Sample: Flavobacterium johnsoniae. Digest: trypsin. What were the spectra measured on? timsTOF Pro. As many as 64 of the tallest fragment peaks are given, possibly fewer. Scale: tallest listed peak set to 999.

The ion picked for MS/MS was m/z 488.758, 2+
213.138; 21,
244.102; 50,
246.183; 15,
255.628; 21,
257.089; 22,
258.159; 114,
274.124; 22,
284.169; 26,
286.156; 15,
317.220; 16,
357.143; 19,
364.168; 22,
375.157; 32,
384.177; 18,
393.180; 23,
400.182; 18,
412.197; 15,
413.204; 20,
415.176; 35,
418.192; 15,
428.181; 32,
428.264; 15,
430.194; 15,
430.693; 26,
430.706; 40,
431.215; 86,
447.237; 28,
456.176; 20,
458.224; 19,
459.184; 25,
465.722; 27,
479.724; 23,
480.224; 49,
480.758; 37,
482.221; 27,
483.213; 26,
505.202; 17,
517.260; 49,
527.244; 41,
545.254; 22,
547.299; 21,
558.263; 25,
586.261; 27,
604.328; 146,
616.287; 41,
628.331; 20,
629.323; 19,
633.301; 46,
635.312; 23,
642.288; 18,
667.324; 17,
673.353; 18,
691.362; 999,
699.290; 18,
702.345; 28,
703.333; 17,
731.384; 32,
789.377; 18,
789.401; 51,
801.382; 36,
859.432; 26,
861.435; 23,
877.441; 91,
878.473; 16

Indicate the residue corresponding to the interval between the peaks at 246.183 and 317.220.
Gap 71.037: alanine (A), residue mass 71.037.

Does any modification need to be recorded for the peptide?
No modification to report.

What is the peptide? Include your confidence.
- VWSGTEAVK | 0.99

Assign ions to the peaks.
* 246.183 = y(2)
* 258.159 = a(2)
* 286.156 = b(2)
* 317.220 = y(3)
* 412.197 = b(4)-H2O
* 430.706 = y(8)-NH3²⁺
* 547.299 = y(5)
* 604.328 = y(6)
* 642.288 = b(6)-H2O
* 673.353 = y(7)-H2O
* 691.362 = y(7)
* 859.432 = y(8)-H2O
* 877.441 = y(8)

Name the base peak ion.
At m/z 691.362: y(7), corresponding to the last 7 residues (SGTEAVK), charge 1+.

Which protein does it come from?
Protease-4 (SAMN05444388_101194, A0A1M5G010), residues 487 to 495.

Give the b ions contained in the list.
b2.